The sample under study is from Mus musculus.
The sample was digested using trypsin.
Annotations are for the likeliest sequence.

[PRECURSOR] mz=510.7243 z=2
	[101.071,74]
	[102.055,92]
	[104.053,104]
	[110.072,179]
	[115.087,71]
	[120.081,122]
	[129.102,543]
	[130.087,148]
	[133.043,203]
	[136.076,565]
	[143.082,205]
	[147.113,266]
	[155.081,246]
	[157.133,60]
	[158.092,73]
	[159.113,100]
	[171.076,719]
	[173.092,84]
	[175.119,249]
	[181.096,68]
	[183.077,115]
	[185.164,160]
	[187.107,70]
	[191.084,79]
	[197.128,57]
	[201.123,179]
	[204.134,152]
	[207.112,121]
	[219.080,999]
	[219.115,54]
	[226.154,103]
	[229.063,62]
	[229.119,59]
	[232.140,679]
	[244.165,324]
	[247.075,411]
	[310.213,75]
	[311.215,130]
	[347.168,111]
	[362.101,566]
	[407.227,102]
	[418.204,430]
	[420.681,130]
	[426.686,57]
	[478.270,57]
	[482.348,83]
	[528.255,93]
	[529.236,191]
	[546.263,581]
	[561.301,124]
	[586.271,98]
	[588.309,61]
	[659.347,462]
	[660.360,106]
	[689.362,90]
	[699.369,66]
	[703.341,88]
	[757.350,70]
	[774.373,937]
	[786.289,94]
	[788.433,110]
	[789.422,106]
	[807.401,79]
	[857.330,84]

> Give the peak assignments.
175.119 is y1 +R, 232.140 is y2 +G, 347.168 is y3 +D, 418.204 is y4 +A, 546.263 is y5 +Q, 659.347 is y6 +L, 774.373 is y7 +D, 247.075 is b2 +DM, 362.101 is b3 +D, 158.092 is y1-17, 528.255 is y5-18, 529.236 is y5-17, 757.350 is y7-17, 229.063 is b2-18, 219.080 is a2, 201.123 is internal DL-28, 229.119 is internal DL, 101.071 is immonium Q, 104.053 is immonium M

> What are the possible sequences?
DMDLQADGR
Match probability: 99%
Alternative assignments: none

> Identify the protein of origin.
Thrombomodulin (Thbd, P15306), residues 269 to 277 (shared; other genes: 1).

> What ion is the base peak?
m/z 219.080 is due to a2, that is, the first 2 residues (DM), charge 1+, minus CO.

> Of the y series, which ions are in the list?
y1, y2, y3, y4, y5, y6 and y7.